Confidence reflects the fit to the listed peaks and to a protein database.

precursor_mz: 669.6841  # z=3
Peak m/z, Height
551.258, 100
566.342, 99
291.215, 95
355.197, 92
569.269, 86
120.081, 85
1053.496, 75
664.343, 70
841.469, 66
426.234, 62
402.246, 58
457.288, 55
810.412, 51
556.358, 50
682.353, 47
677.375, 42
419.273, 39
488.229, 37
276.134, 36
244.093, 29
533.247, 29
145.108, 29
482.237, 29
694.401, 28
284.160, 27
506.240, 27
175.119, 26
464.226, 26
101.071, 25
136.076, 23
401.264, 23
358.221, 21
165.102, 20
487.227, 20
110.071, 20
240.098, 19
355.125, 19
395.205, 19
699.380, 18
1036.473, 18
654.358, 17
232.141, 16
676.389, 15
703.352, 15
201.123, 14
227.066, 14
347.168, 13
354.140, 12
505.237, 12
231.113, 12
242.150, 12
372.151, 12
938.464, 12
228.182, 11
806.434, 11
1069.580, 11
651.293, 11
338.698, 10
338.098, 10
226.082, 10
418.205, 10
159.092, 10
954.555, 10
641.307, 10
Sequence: [iTRAQ4plex]-SYSSLQQDIFQFQK[iTRAQ4plex] (very high, 99%)
PTMs: an iTRAQ 4-plex tag on the N-terminus and an iTRAQ 4-plex tag on K14
Formula: C86[13C]6H139N21[15N]2O27
Matched intensity: 65%
Bond coverage: 13 of 13
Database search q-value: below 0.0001
Organism: Mus musculus
Order taken from the database: none
Peaks accounted for: 101.071 = Imm-Q, 120.081 = Imm-F, 136.076 = Imm-Y, 145.108 = cleaved tag, 201.123 = int(SL), 232.141 = b1, 242.150 = int(LQ), 244.093 = int(QD), 276.134 = int(FQ), 291.215 = y1, 372.151 = int(QQD), 395.205 = b2, 401.264 = y2-H2O, 402.246 = y2-NH3, 419.273 = y2, 464.226 = b3-H2O, 482.237 = b3, 551.258 = b4-H2O, 566.342 = y3, 569.269 = b4, 654.358 = a5, 664.343 = b5-H2O, 676.389 = y4-H2O, 677.375 = y4-NH3, 682.353 = b5, 694.401 = y4, 810.412 = b6, 841.469 = y5, 938.464 = b7, 954.555 = y6, 1036.473 = b8-NH3, 1053.496 = b8, 1069.580 = y7

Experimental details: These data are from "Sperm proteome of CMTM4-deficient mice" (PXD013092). Material from Mus musculus was analysed. Recorded for this sample: material: sperm; itraq mix: Cmtm4 knockout and wild type. Proteins were digested with trypsin. Instrument: Q Exactive.